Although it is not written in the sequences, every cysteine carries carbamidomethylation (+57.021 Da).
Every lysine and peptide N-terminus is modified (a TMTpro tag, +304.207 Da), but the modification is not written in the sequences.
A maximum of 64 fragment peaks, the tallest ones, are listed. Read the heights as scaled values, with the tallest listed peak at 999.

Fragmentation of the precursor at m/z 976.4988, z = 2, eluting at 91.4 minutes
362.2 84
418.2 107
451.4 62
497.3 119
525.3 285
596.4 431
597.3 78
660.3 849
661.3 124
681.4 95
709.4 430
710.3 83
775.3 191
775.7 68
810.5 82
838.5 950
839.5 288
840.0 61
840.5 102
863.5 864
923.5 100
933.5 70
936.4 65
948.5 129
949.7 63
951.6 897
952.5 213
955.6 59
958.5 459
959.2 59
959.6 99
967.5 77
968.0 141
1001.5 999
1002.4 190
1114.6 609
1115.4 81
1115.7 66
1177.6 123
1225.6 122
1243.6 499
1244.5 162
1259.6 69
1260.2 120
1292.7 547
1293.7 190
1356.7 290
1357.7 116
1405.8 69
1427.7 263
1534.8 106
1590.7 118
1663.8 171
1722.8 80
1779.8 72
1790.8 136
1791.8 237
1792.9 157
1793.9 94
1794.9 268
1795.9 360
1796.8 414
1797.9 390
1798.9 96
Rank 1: GYAIELPEDIEENR
How sure: very strong
Mods: only the fixed ones
Elemental formula: C79[13C]7H135N19[15N]2O30
Calculated monoisotopic mass: 1950.9859 Da
Precursor error: -1.5 ppm
From protein: Tudor and KH domain-containing protein (TDRKH, Q9Y2W6)
Neutral mass: 1950.983 Da
Explained peaks:
  1001.5 y8
  838.5 b5
  951.6 b6
  660.3 y5
  1114.6 y9
  1292.7 b9
  1243.6 y10
  596.4 b3
  709.4 b4
  1356.7 y11
  839.5 b5 M+1
  525.3 b2
  1427.7 y12
  952.5 b6 M+1
  775.3 y6
  1293.7 b9 M+1
  1002.4 y8 M+1
  1663.8 b12
  1244.5 y10 M+1
  661.3 y5 M+1
  1177.6 b8
  1225.6 y10-H2O
  497.3 a2
  1590.7 y13
  1357.7 y11 M+1
  418.2 y3
  1534.8 b11
  923.5 a6
  681.4 a4
  362.2 b1
  710.3 b4 M+1
  810.5 a5
  1115.4 y9 M+1
  597.3 b3 M+1
  967.5 p-H2O 2+
  933.5 b6-H2O
  1405.8 b10

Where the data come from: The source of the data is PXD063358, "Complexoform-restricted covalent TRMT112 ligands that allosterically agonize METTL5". Sampled organism(s): Homo sapiens. Experimental condition: strain: Ramos; material: cells; extract: streptavidin enrichment of probe-labelled proteins (protein-directed ABPP); method: TMT multiplex, MS3, Orbitrap; multiplexed conditions: DMSO or competitors FWG-1A, FWG-1B, FWG-2A, FWG-2B (50 µM, 3 h) followed by alkyne probes FWG-3A, FWG-3B, FWG-4A, FWG-4B (10 µM, 1 h); fraction: 04. The proteins had been digested by trypsin. The spectra were recorded with CID fragmentation. Expect fragment mass errors of up to 0.5 m/z.